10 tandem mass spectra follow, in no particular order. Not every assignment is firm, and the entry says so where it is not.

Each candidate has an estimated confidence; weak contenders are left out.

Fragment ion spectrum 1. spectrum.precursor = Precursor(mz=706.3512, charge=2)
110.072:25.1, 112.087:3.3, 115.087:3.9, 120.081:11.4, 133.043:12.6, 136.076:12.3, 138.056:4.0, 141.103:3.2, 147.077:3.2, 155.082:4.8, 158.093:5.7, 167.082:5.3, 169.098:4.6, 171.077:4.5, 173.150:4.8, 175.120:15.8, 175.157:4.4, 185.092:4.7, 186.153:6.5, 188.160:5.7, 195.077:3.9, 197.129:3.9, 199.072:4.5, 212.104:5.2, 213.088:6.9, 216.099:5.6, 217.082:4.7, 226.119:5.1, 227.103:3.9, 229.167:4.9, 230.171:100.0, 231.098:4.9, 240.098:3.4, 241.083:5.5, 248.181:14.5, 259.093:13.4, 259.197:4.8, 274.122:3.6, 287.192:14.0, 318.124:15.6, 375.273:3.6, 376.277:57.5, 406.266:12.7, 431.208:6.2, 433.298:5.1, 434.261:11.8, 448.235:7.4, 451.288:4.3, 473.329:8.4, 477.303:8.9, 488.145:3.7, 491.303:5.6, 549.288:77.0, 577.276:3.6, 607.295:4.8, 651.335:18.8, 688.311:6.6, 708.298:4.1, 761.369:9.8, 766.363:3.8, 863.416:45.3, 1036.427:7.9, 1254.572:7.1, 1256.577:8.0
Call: (tmt)-GFDPDC(cam)N(deam)K(tmt) - 99%
Calculated monoisotopic mass: 1410.6855 Da; Precursor error: +1.7 ppm
Interpreted peaks: 120.081 imm F, 133.043 imm C(cam), 230.171 whole tag, 259.197 a1, 287.192 b1, 376.277 y1, 406.266 a2, 434.261 b2, 488.145 internal DPDC(cam), 491.303 y2, 549.288 b3, 651.335 y3, 761.369 b5, 766.363 y4, 863.416 y5, 1036.427 b7

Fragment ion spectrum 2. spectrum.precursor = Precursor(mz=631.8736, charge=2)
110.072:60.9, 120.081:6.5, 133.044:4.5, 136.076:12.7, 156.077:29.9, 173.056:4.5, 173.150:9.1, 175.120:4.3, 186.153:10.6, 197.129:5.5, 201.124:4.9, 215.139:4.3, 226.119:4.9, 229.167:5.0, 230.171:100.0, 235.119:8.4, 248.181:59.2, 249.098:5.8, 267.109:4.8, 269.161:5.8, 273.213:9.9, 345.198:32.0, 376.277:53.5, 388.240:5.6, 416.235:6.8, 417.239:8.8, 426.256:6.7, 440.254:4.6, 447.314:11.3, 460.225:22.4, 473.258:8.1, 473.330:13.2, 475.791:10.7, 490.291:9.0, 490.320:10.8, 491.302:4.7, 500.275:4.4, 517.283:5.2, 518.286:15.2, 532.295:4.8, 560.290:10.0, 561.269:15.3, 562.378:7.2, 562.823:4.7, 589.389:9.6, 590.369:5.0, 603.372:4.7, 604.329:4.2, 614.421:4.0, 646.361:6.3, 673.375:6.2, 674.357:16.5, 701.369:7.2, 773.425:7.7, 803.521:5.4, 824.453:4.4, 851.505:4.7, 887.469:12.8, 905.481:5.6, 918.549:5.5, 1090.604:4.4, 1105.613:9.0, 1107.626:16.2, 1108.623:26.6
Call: (tmt)-N(deam)N(deam)TIVNK(tmt) - 99%
Calculated monoisotopic mass: 1261.7284 Da; Precursor error: +3.4 ppm
Interpreted peaks: 230.171 whole tag, 345.198 b1, 376.277 y1, 460.225 b2, 490.320 y2, 561.269 b3, 589.389 y3, 646.361 a4, 674.357 b4, 773.425 b5, 803.521 y5, 887.469 b6, 918.549 y6

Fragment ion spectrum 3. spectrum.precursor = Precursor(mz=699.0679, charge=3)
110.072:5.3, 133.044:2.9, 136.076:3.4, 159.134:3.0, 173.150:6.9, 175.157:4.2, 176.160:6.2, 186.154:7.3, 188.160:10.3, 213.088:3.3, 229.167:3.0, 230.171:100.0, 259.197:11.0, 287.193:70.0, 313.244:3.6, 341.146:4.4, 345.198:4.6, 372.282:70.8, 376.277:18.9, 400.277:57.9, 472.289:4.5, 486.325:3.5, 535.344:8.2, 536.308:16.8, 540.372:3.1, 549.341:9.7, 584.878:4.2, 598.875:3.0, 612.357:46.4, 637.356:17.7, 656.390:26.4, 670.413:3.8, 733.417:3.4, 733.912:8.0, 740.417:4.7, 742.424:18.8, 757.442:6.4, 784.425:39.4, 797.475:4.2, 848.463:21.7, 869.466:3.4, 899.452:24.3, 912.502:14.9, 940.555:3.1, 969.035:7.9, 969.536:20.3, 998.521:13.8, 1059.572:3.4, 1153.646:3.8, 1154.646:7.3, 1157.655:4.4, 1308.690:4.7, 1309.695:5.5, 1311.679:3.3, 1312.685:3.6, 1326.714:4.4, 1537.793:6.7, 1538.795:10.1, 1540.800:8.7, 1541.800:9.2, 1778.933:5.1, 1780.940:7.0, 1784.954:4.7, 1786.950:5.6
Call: (tmt)-GIPDQK(tmt)VN(deam)FTC(cam)K(tmt) - 99%
Calculated monoisotopic mass: 2094.1752 Da; Precursor error: +3.2 ppm
Interpreted peaks: 133.044 imm C(cam), 213.088 internal PD, 230.171 whole tag, 259.197 a1, 287.193 b1, 341.146 internal PDQ, 372.282 a2, 376.277 y1, 400.277 b2, 486.325 internal QK(tmt), 536.308 y2, 549.341 b6(2+), 598.875 b7(2+), 612.357 b4, 637.356 y3, 656.390 b8(2+), 733.417 y8-H2O(2+), 733.912 y8-NH3(2+), 740.417 b5, 742.424 y8(2+), 784.425 y4, 797.475 internal PDQK(tmt)V, 848.463 y10(2+), 899.452 y5, 912.502 internal PDQK(tmt)VN(deam), 998.521 y6

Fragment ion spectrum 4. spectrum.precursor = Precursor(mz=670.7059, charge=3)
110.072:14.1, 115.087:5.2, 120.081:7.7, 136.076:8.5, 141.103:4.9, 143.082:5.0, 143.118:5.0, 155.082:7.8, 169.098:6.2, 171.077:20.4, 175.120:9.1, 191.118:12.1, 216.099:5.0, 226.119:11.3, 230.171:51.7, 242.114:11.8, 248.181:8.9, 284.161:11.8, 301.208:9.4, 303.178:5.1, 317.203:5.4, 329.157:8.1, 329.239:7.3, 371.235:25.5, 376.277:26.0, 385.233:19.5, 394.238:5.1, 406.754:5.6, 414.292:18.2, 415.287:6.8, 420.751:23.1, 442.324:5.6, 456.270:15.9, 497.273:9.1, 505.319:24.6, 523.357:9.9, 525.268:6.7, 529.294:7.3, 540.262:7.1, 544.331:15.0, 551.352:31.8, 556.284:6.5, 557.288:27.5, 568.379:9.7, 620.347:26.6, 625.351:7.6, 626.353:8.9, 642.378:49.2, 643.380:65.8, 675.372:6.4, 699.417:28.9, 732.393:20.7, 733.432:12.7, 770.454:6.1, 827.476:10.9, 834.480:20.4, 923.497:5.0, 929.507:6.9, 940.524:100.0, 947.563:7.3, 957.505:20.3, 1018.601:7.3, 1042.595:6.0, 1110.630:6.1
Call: no peptide assigned

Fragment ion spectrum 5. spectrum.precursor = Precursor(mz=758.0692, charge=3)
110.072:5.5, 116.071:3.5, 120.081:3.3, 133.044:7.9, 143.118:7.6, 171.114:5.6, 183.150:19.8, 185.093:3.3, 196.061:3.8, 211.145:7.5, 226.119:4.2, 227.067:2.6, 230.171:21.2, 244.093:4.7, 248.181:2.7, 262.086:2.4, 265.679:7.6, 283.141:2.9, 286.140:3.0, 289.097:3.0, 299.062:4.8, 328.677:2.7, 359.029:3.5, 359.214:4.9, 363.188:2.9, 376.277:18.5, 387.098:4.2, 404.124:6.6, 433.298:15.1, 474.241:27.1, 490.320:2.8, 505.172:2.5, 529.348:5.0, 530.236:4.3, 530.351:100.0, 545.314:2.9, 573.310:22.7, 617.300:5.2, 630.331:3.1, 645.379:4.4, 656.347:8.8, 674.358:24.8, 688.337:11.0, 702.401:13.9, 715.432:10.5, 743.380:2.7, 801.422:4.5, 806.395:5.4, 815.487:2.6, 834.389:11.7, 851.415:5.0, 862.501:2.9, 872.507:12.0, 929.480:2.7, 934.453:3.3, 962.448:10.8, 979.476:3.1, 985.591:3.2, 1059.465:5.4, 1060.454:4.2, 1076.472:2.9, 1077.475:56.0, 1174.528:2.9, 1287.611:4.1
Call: (tmt)-EN(deam)VTC(cam)QDPIIGIGDPGK(tmt) - 99%
Calculated monoisotopic mass: 2271.1822 Da; Precursor error: +1.6 ppm
Interpreted peaks: 133.044 imm C(cam), 143.118 internal IG-CO, 171.114 internal IG, 183.150 internal PI-CO, 211.145 internal PI, 230.171 whole tag, 244.093 internal QD, 262.086 internal TC(cam), 265.679 y3(2+), 286.140 internal IGD, 289.097 internal C(cam)Q, 359.214 b1, 376.277 y1, 404.124 internal C(cam)QD, 433.298 y2, 474.241 b2, 505.172 internal TC(cam)QD, 530.351 y3, 545.314 a3, 573.310 b3, 645.379 y4, 656.347 b4-H2O, 674.358 b4, 702.401 y5, 806.395 a5, 815.487 y6, 834.389 b5, 872.507 y7, 934.453 a6, 962.448 b6, 985.591 y8, 1059.465 b7-H2O, 1060.454 b7-NH3, 1077.475 b7, 1174.528 b8, 1287.611 b9

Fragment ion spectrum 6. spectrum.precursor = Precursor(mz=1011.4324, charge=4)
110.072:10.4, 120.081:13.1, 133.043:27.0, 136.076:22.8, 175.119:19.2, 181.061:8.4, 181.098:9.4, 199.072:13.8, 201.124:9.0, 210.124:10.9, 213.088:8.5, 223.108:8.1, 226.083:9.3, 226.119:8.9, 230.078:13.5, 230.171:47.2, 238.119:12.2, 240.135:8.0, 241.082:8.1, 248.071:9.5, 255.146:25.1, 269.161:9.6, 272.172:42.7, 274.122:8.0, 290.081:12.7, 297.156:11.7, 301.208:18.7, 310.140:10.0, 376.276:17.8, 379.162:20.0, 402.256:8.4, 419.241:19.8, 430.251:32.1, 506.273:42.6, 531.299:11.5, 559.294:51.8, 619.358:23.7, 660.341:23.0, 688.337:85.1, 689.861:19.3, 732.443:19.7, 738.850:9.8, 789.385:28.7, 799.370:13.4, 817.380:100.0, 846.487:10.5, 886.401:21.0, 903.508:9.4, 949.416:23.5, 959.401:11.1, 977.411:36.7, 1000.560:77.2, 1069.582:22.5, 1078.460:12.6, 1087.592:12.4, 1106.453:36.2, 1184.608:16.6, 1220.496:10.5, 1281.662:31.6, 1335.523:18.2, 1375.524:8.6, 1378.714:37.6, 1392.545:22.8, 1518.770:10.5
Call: (tmt)-AEEEEC(cam)ENDGVGGS(ph)LLC(cam)SYGTPPDS(ph)PGNLLSFPR - 35%; alternatively (tmt)-AEEEEC(cam)ENDGVGGSLLC(cam)S(ph)YGTPPDS(ph)PGNLLSFPR - 30%; alternatively (tmt)-AEEEEC(cam)ENDGVGGSLLC(cam)SYGT(ph)PPDS(ph)PGNLLSFPR - 20%; alternatively (tmt)-AEEEEC(cam)ENDGVGGSLLC(cam)SY(ph)GTPPDS(ph)PGNLLSFPR - 10%
Positional isomers that this scan does not fully resolve.
Interpreted peaks, taking the likeliest candidate: 120.081 imm F, 133.043 imm C(cam), 136.076 imm Y, 175.119 y1, 201.124 internal LS, 210.124 y3(2+), 213.088 internal PD, 230.078 internal ND, 230.171 whole tag, 248.071 internal C(cam)S, 255.146 y2-NH3, 272.172 y2, 274.122 internal LC(cam), 290.081 internal EC(cam), 301.208 b1, 310.140 internal PPD, 402.256 a2, 419.241 y3, 430.251 b2, 506.273 y4, 531.299 a3, 559.294 b3, 619.358 y5, 660.341 a4, 688.337 b4, 689.861 y13-H3PO4(2+), 732.443 y6, 738.850 y13(2+), 789.385 a5, 799.370 b5-H2O, 817.380 b5, 846.487 y7, 903.508 y8, 949.416 a6, 959.401 b6-H2O, 977.411 b6, 1000.560 y9, 1069.582 y10-H3PO4, 1078.460 a7, 1106.453 b7, 1184.608 y11-H3PO4, 1220.496 b8, 1281.662 y12-H3PO4, 1335.523 b9, 1375.524 b10-NH3, 1378.714 y13-H3PO4, 1392.545 b10

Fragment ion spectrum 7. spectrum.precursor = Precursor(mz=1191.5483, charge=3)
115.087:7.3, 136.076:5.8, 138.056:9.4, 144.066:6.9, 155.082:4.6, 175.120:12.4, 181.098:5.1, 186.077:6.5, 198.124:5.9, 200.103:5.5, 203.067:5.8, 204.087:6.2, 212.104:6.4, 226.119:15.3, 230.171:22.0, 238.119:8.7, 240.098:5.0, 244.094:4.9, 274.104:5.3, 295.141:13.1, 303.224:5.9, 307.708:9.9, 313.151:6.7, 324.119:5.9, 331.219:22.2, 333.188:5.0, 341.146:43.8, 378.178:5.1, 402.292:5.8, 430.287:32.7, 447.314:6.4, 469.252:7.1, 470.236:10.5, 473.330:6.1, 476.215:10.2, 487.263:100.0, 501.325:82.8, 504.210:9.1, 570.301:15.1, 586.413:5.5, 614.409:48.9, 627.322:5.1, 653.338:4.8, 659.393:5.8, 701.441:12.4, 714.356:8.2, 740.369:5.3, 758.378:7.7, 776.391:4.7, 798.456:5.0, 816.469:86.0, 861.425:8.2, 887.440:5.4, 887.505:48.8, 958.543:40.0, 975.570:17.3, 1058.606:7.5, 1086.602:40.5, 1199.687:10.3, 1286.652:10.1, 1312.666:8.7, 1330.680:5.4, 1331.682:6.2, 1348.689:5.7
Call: (tmt)-TVAISDAAQLPQDYC(cam)TT(ph)PGGTLFSTT(ph)PGGTR - 30%; alternatively (tmt)-TVAISDAAQLPQDY(ph)C(cam)TTPGGTLFSTT(ph)PGGTR - 15%; alternatively (tmt)-TVAISDAAQLPQDY(ph)C(cam)TT(ph)PGGTLFSTTPGGTR - 15%; alternatively (tmt)-TVAISDAAQLPQDYC(cam)T(ph)T(ph)PGGTLFSTTPGGTR - 15%
Positional isomers that this scan does not fully resolve.
Interpreted peaks, taking the likeliest candidate: 136.076 imm Y, 155.082 internal PG, 175.120 y1, 198.124 internal PQ-CO, 200.103 internal AQ, 203.067 internal SD, 212.104 internal PGG, 226.119 internal PQ, 230.171 whole tag, 244.094 internal QD, 274.104 internal SDA, 303.224 a1, 313.151 internal PGGT, 331.219 b1, 333.188 y3, 341.146 internal PQD, 402.292 a2, 430.287 b2, 469.252 y5-H2O, 470.236 y5-NH3, 473.330 a3, 487.263 y5, 501.325 b3, 504.210 internal PQDY, 570.301 y6-H3PO4, 586.413 a4, 614.409 b4, 701.441 b5, 758.378 y8-H3PO4, 798.456 b6-H2O, 816.469 b6, 887.505 b7, 958.543 b8, 1058.606 a9, 1086.602 b9, 1199.687 b10, 1330.680 y14-H3PO4, 1331.682 y14-H3PO4 13C

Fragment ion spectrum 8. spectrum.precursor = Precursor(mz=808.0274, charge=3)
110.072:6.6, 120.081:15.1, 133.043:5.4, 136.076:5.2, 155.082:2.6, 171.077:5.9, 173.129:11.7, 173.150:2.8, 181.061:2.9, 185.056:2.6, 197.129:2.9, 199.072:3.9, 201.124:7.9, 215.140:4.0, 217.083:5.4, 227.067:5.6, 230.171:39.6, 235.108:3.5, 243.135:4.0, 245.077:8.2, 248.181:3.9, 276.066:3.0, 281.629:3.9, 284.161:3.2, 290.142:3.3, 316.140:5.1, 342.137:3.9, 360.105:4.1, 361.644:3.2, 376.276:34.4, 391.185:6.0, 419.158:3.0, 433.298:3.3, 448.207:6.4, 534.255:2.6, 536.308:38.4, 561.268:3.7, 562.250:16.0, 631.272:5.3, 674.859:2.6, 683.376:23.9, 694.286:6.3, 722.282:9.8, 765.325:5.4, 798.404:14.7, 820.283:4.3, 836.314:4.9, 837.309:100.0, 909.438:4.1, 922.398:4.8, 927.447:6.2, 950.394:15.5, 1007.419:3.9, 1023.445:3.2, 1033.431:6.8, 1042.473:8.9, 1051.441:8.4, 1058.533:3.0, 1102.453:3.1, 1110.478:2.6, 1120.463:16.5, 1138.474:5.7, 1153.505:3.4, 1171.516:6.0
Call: (tmt)-C(cam)GN(deam)C(cam)N(deam)LTSLEDEDFC(cam)K(tmt) - 99%
Calculated monoisotopic mass: 2421.0540 Da; Precursor error: +2.6 ppm
Interpreted peaks: 120.081 imm F, 133.043 imm C(cam), 173.129 internal SL-CO, 197.129 internal LT-H2O, 201.124 internal SL, 215.140 internal LT, 217.083 internal ED-CO, 227.067 internal ED-H2O, 230.171 whole tag, 243.135 internal LE, 245.077 internal ED, 276.066 internal N(deam)C(cam), 360.105 internal DED, 376.276 y1, 534.255 a3, 536.308 y2, 562.250 b3, 683.376 y3, 694.286 a4, 722.282 b4, 798.404 y4, 820.283 b5-NH3, 837.309 b5, 909.438 y5-H2O, 922.398 y13-NH3(2+), 927.447 y5, 950.394 b6, 1023.445 a7, 1033.431 b7-H2O, 1042.473 y6, 1051.441 b7, 1110.478 a8, 1120.463 b8-H2O, 1138.474 b8, 1153.505 y7-H2O, 1171.516 y7

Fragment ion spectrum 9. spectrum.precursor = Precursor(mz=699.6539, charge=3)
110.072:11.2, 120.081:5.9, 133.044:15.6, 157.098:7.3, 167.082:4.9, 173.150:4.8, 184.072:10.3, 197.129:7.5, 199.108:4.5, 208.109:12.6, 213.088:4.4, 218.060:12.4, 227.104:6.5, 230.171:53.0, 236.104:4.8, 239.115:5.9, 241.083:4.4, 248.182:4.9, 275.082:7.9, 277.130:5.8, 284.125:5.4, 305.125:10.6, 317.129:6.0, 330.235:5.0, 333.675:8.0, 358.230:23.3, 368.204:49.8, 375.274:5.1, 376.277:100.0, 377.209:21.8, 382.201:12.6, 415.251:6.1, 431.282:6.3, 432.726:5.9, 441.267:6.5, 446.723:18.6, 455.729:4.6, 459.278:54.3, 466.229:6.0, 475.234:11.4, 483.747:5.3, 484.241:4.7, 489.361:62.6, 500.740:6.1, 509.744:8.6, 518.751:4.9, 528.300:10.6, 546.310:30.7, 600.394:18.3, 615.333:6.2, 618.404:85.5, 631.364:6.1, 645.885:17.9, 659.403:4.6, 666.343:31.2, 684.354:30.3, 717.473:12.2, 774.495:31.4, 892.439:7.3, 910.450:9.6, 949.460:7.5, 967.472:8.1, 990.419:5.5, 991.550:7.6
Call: (tmt)-QTSS(ph)S(ph)PEGC(cam)GVEIK(tmt) - 95%
Calculated monoisotopic mass: 2095.9304 Da; Precursor error: +4.5 ppm
Interpreted peaks: 133.044 imm C(cam), 157.098 internal GV, 199.108 internal PE-CO, 218.060 internal GC(cam), 227.104 internal PE, 230.171 whole tag, 275.082 internal GC(cam)G, 284.125 internal PEG, 317.129 internal C(cam)GV, 330.235 a1, 358.230 b1, 376.277 y1, 431.282 a2, 441.267 b2-H2O, 459.278 b2, 489.361 y2, 528.300 b3-H2O, 546.310 b3, 600.394 y3-H2O, 615.333 b4-H3PO4, 618.404 y3, 717.473 y4, 774.495 y5, 991.550 y7

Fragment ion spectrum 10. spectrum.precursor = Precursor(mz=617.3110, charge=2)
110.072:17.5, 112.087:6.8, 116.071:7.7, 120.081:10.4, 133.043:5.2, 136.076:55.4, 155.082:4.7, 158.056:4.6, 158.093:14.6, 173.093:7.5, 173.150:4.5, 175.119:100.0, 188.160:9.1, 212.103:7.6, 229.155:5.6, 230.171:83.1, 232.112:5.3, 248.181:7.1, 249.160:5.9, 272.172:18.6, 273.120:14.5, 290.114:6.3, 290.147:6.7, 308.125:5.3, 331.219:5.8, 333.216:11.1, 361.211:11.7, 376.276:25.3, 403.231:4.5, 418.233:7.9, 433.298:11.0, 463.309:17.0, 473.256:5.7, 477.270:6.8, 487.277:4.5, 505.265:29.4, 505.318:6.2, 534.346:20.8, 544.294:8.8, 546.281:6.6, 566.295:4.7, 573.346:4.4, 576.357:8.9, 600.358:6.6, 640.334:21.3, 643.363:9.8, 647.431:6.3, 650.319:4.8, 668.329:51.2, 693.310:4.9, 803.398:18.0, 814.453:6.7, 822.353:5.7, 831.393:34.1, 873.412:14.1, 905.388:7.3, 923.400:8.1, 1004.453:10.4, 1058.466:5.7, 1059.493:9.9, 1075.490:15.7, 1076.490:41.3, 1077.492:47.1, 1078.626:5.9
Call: (tmt)-MGSYYIN(deam)R - 99%
Calculated monoisotopic mass: 1232.6062 Da; Precursor error: +1.0 ppm
Interpreted peaks: 112.087 imm R-NH3, 136.076 imm Y, 158.093 y1-NH3, 175.119 y1, 230.171 whole tag, 273.120 y2-NH3, 290.114 internal GSY-H2O, 290.147 y2, 308.125 internal GSY, 333.216 a1, 361.211 b1, 403.231 y3, 418.233 b2, 477.270 a3, 505.265 b3, 566.295 y4, 640.334 a4, 650.319 b4-H2O, 668.329 b4, 803.398 a5, 831.393 b5, 873.412 y7

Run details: This one is from Mus musculus. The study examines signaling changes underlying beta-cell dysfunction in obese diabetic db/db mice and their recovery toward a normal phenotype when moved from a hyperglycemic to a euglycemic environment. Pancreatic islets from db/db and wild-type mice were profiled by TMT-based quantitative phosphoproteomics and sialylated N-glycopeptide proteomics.